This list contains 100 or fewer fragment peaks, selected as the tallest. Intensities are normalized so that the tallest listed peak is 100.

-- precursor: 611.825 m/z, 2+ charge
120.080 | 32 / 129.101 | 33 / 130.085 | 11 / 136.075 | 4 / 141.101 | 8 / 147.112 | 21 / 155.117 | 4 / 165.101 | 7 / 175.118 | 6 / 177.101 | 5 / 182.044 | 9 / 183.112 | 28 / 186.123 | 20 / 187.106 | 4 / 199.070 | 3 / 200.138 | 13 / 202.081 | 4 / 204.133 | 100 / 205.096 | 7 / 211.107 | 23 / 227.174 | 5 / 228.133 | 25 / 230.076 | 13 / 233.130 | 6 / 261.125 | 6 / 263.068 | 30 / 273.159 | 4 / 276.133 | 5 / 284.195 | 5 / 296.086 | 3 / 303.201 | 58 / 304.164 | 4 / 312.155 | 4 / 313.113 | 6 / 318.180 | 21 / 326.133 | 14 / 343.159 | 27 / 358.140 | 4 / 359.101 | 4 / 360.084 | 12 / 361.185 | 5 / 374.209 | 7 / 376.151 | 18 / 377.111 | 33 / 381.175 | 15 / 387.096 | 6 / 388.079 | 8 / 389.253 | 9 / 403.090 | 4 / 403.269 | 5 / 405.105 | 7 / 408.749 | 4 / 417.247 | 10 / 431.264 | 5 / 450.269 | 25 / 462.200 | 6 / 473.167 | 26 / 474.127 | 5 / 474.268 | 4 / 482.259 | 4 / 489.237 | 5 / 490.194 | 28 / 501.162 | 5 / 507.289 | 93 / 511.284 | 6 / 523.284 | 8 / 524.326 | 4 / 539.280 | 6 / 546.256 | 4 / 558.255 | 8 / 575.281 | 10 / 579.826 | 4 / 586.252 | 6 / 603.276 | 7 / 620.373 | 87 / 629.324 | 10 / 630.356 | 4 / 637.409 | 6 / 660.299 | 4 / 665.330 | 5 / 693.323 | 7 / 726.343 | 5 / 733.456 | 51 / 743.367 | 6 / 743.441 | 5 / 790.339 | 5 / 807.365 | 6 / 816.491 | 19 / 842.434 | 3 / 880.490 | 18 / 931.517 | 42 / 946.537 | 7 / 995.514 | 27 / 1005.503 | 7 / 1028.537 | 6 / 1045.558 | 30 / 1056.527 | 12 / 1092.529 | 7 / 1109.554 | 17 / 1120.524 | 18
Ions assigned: 147.112 is y1, 204.133 is y2, 303.201 is y3, 450.269 is y4, 507.289 is y5, 620.373 is y6, 733.456 is y7, 880.490 is y8, 995.514 is y9, 1109.554 is y10, 228.133 is b2, 343.159 is b3, 490.194 is b4, 603.276 is b5, 129.101 is y1-18, 130.085 is y1-17, 186.123 is y2-18, 187.106 is y2-17, 816.491 is y8-64, 931.517 is y9-64, 1045.558 is y10-64, 1092.529 is y10-17, 211.107 is b2-17, 326.133 is b3-17, 473.167 is b4-17, 539.280 is b5-64, 586.252 is b5-17, 200.138 is a2, 462.200 is a4, 575.281 is a5, 579.826 is prec-64^2, 177.101 is internal-GF-28, 202.081 is internal-ND-28, 205.096 is internal-GF, 227.174 is internal-IL, 230.076 is internal-ND, 233.130 is internal-M[Oxidation]I-28, 261.125 is internal-M[Oxidation]I, 263.068 is internal-DM[Oxidation], 284.195 is internal-ILG, 304.164 is internal-GFV, 318.180 is internal-LGF, 361.185 is internal-GFVG, 374.209 is internal-M[Oxidation]IL, 376.151 is internal-DM[Oxidation]I, 377.111 is internal-NDM[Oxidation], 417.247 is internal-LGFV, 431.264 is internal-ILGF, 489.237 is internal-DM[Oxidation]IL, 120.080 is immonium F
Candidate sequences:
- INDM[Oxidation]ILGFVGK, 99%
Mods: oxidation on M4 | Molecular formula: C55H91N13O16S | Monoisotopic mass: 1221.6427 Da | Intensity explained: 76% | Backbone bonds with an ion: 10 of 10 | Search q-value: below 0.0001 | From protein: DUF445 domain-containing protein (Fjoh_1763, A5FJ25) | Neutral mass: 1221.635 Da

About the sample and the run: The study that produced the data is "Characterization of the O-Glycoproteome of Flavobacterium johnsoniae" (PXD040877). The sample was taken from Flavobacterium johnsoniae UW101. Experimental condition: strain: UW101; material: soluble fraction; extract: SDS-PAGE gel bands, trypsin digest. For digestion, trypsin was used. Mass spectrometer: Orbitrap Fusion Lumos.